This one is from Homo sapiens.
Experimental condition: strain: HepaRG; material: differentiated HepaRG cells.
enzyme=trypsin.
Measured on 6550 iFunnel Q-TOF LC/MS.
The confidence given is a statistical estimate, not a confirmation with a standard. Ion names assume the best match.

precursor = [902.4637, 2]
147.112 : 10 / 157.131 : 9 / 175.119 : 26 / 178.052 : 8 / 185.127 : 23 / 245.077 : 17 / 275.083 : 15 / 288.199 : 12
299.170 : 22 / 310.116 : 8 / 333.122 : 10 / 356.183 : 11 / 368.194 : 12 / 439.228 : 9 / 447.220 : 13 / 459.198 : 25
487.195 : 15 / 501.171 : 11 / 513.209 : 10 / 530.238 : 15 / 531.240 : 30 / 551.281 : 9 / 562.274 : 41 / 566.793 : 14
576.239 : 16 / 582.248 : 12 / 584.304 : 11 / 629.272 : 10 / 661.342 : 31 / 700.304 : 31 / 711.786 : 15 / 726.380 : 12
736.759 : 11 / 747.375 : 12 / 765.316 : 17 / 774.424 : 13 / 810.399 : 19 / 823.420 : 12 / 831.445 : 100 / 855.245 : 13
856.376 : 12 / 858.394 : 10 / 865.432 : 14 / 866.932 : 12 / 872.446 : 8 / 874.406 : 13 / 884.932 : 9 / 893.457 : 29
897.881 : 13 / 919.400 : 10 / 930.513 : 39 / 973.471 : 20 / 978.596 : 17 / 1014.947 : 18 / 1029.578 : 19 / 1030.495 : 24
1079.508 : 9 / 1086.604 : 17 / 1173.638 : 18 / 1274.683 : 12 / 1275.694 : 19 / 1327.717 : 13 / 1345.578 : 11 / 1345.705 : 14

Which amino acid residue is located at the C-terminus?
R, that is, arginine.

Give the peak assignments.
831.445 [y7+], 562.274 [y4+], 930.513 [y8+], 661.342 [y5+], 700.304 [b7-H2O+], 893.457 [parent-H2O++], 175.119 [y1+], 459.198 [b4+], 1030.495 [b11+], 185.127 [b2+], 299.170 [b3+], 973.471 [b10+], 1029.578 [y9+], 810.399 [y15++], 1173.638 [y11+], 1086.604 [y10+], 530.238 [b5+], 1345.705 [y13+], 874.406 [b9+], 1327.717 [y13-H2O+], 774.424 [y6+], 288.199 [y2+], 866.932 [y16++], 1274.683 [y12+], 333.122 [int. C(cam)AT], 513.209 [b5-NH3+], 157.131 [a2+]

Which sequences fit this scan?
AINC(cam)ATSGVVGLVNC(cam)LR, probability 99%